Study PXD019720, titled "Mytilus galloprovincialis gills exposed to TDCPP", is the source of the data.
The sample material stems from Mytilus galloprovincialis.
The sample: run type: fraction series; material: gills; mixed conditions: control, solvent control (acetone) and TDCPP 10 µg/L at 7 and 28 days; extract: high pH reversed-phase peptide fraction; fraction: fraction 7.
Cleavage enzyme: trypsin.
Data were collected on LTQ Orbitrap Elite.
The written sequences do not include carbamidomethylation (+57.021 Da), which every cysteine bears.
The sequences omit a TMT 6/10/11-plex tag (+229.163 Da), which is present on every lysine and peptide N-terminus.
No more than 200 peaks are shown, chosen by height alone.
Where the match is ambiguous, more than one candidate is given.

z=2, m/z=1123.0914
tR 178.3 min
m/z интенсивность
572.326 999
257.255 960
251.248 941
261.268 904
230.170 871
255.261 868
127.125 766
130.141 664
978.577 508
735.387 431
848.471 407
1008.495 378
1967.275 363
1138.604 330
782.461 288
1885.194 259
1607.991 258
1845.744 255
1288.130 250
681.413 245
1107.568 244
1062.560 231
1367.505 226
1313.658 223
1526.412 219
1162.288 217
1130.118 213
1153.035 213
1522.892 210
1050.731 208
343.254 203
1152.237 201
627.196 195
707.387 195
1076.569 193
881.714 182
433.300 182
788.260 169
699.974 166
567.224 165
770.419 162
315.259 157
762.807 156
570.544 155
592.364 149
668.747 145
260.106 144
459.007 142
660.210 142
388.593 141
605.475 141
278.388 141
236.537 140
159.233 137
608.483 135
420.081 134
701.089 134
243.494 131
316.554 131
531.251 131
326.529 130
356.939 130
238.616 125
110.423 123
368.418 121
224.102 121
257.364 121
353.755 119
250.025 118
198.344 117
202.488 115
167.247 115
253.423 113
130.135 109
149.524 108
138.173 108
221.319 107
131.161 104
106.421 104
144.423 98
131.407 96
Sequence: INDYLCVCPVTFTGK - 0.99
Calculated monoisotopic mass: 2244.1688 Da; Precursor error: -0.3 ppm; Backbone bonds with an ion: 10 of 14; Species: Mytilus galloprovincialis; Measured neutral mass: 2244.168 Da; Order taken from the database: N2-D3, P9-V10, F12-T13, G14-K15
Peaks accounted for:
127.125 reporter ion
130.135 reporter ion
130.141 reporter ion
230.170 whole tag
315.259 a1+
343.254 b1+
433.300 y2+
572.326 b3+
681.413 y4+
707.387 a4+
735.387 b4+
782.461 y5+
848.471 b5+
978.577 y7+
1008.495 b6+
1107.568 b7+
1138.604 y8+